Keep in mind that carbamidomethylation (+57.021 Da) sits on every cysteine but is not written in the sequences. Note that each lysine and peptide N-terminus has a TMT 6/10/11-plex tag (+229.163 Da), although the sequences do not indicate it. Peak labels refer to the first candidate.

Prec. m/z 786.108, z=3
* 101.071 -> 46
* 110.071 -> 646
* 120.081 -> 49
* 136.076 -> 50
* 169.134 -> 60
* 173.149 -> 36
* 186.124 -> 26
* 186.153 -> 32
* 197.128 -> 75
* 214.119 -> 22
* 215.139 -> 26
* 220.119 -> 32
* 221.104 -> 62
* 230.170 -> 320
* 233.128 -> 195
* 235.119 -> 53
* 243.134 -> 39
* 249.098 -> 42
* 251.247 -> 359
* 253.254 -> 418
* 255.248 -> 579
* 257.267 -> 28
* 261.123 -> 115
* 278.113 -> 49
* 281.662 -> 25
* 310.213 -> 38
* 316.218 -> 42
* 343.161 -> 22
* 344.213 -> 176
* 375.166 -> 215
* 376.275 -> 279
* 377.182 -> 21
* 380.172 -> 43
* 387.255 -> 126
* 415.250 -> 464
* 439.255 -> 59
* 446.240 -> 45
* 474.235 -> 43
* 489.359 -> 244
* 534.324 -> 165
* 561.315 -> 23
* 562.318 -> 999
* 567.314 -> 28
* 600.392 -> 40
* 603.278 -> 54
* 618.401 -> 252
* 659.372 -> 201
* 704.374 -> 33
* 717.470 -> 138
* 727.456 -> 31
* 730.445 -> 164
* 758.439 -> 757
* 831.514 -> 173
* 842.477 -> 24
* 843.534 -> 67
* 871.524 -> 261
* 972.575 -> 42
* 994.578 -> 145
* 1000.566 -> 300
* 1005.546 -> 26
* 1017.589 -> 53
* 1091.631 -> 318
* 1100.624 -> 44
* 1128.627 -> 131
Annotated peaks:
| m/z | ion |
|---|---|
| 376.275 | y1 |
| 489.359 | y2 |
| 618.401 | y3 |
| 717.470 | y4 |
| 831.514 | y5 |
| 994.578 | y6 |
| 1091.631 | y7 |
| 344.213 | b1 |
| 415.250 | b2 |
| 562.318 | b3 |
| 659.372 | b4 |
| 758.439 | b5 |
| 871.524 | b6 |
| 1000.566 | b7 |
| 1128.627 | b8 |
| 600.392 | y3-H2O |
| 316.218 | a1 |
| 387.255 | a2 |
| 534.324 | a3 |
| 730.445 | a5 |
| 843.534 | a6 |
| 972.575 | a7 |
| 1100.624 | a8 |
| 169.134 | internal PV-CO |
| 186.124 | internal NV-CO |
| 197.128 | internal PV |
| 214.119 | internal NV |
| 215.139 | internal IE-CO |
| 233.128 | internal PY-CO |
| 235.119 | internal HP |
| 243.134 | internal IE |
| 261.123 | internal PY |
| 278.113 | internal YN |
| 310.213 | internal PVI |
| 343.161 | internal NVE |
| 375.166 | internal PYN |
| 377.182 | internal YNV |
| 439.255 | internal PVIE |
| 474.235 | internal PYNV |
| 567.314 | internal PVIEQ |
| 603.278 | internal PYNVE |
| 704.374 | internal PVIEQH |
| 101.071 | imm(Q) |
| 110.071 | imm(H) |
| 120.081 | imm(F) |
| 136.076 | imm(Y) |
| 230.170 | tag ion |
What it could be:
1. NAFPVIEQHPYNVEIK	0.99
Theoretical neutral mass: 2355.2993 Da
Bond coverage: 15 of 15
Protein: Vitellogenin (MGAL_10B083961, A0A8B6F3S5)
Location: 1261-1276
Species: Mytilus galloprovincialis
Order not shown by the fragments: none

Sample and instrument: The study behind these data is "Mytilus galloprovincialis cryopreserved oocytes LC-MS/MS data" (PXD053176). The biological material was derived from Mytilus galloprovincialis. Sample details: material: oocytes; multiplexed conditions: seawater control, DMSO 1.5 M, ethylene glycol 1.5 M, each cryoprotectant with flash freezing or monitored slow freezing; fraction: 5. Protease for the digest: trypsin. Acquisition was done on LTQ Orbitrap Elite.